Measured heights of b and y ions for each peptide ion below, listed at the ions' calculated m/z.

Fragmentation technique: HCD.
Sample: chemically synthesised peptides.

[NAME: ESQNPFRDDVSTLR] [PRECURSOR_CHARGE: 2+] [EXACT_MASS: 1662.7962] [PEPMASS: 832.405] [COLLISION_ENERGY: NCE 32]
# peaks
175.119; I=57 = y1
575.351; I=100 = y5
603.317; I=29 = y10++
690.378; I=29 = y6
767.884; I=57 = y13++
805.405; I=14 = y7
974.433; I=29 = b8
1089.460; I=71 = b9

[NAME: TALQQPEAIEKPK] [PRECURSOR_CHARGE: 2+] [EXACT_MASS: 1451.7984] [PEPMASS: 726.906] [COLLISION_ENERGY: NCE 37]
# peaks
147.113; I=8 = y1
173.092; I=92 = b2
244.166; I=62 = y2
286.176; I=35 = b3
372.261; I=35 = y3
414.235; I=19 = b4
456.263; I=11 = y8++
501.303; I=23 = y4
542.293; I=7 = b5
614.387; I=13 = y5
685.424; I=20 = y6
814.467; I=7 = y7
911.520; I=100 = y8
1039.578; I=8 = y9
1167.637; I=5 = y10
1280.721; I=2 = y11

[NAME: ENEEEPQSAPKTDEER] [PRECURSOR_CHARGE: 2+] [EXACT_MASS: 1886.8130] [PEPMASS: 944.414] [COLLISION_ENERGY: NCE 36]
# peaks
175.119; I=16 = y1
244.093; I=21 = b2
304.162; I=21 = y2
373.135; I=16 = b3
433.204; I=28 = y3
548.231; I=5 = y4
629.307; I=41 = y11++
631.221; I=3 = b5
649.279; I=12 = y5
777.374; I=5 = y6
874.427; I=99 = y7
945.464; I=25 = y8
1032.496; I=49 = y9
1160.554; I=10 = y10
1257.607; I=100 = y11
1386.650; I=5 = y12

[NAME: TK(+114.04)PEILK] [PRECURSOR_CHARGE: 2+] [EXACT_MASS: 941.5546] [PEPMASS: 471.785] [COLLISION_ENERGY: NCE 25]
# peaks
147.113; I=8 = y1
260.197; I=4 = y2
344.193; I=29 = b2
373.281; I=3 = y3
421.261; I=4 = y6++
570.288; I=2 = b4
599.376; I=100 = y5
683.372; I=5 = b5
796.456; I=6 = b6
841.514; I=1 = y6

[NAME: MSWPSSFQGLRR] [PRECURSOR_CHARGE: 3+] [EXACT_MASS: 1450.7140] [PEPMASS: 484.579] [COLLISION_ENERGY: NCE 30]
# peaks
175.119; I=4 = y1
219.080; I=3 = b2
432.246; I=4 = y7++
475.762; I=7 = y8++
524.288; I=100 = y9++
617.328; I=23 = y10++
660.844; I=37 = y11++